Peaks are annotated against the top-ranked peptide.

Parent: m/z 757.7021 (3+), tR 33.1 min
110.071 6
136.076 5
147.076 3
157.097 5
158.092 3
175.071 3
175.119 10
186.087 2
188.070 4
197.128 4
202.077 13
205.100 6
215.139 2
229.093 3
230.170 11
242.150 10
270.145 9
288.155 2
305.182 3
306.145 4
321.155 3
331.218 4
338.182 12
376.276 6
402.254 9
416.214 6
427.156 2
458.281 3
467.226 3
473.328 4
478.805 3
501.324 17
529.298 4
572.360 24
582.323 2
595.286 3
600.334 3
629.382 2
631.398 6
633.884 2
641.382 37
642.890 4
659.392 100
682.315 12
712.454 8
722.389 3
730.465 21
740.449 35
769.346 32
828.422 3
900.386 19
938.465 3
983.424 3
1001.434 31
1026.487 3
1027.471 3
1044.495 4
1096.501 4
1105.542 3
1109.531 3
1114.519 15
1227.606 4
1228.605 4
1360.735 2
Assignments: 175.119: y1, 338.182: y2, 467.226: y3, 595.286: y4, 682.315: y5, 769.346: y6, 900.386: y7, 1001.434: y8, 1114.519: y9, 1227.606: y10, 175.071: b2, 288.155: b3, 416.214: b4, 529.298: b5, 600.334: b6, 828.422: b8, 1044.495: b10, 158.092: y1-NH3, 321.155: y2-NH3, 983.424: y8-H2O, 1096.501: y9-H2O, 270.145: b3-H2O, 582.323: b6-H2O, 1026.487: b10-H2O, 1027.471: b10-NH3, 147.076: a2, 136.076: imm Y, 1228.605: y10 13C
Assignment: SSLQLANNSEILTMSSQEYR, probability 0.99
Calculated monoisotopic mass: 2270.0849 Da | Mass error: -0.2 ppm | Backbone bonds with an ion: 16 of 19 | Protein match: M48 family peptidase (EU348_13420, A0A411DP76) | Residues the ladder does not order: S9-E10

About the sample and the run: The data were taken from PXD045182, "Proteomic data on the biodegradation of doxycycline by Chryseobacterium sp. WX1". Material from Chryseobacterium sp. P567 was analysed. A doxycycline-degrading bacterium, Chryseobacterium sp. WX1, was studied to understand the molecular basis of doxycycline degradation. Cells were grown in triplicate in degradation medium with or without doxycycline (50 mg/L) for 24 h, and proteomes were compared by TMT-labelled quantitative proteomics, with the pooled TMT sample fractionated into 14 runs. Recorded for this sample: strain: WX1; material: cells; time: 24 h; medium: doxycycline degradation medium. Proteins were cut into peptides with trypsin. Fragmentation by HCD; spectra measured on Orbitrap Exploris 480.